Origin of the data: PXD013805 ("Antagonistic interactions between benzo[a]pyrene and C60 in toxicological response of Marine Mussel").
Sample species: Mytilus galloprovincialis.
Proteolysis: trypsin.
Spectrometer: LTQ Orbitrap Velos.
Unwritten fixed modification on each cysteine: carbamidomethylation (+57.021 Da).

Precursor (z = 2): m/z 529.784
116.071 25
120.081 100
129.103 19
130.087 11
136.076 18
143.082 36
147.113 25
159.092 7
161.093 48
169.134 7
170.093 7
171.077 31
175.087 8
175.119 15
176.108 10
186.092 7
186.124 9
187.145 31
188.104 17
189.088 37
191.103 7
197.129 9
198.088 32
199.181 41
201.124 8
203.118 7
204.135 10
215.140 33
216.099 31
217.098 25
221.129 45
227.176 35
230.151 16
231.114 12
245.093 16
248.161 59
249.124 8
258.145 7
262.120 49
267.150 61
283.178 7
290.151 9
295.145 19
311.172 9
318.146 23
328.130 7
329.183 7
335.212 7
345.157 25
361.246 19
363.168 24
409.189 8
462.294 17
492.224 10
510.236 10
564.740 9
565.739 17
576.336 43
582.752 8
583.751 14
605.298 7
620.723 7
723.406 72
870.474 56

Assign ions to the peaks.
147.113,y1 +K
248.161,y2 +T
361.246,y3 +L
462.294,y4 +T
576.336,y5 +N
723.406,y6 +F
870.474,y7 +F
189.088,b2 +ST
129.103,y1-H2O
130.087,y1-NH3
230.151,y2-H2O
171.077,b2-H2O
318.146,b3-H2O
161.093,a2
311.172,internal-NTL-H2O
329.183,internal-NTL
345.157,internal-FNT-H2O
363.168,internal-FNT
409.189,internal-FFN
510.236,internal-TFFN
120.081,immonium F

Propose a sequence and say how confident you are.
- STFFNTLTK, almost certain

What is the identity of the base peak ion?
That peak, m/z 120.081, is immonium F: the immonium ion of phenylalanine.

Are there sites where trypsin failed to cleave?
Zero.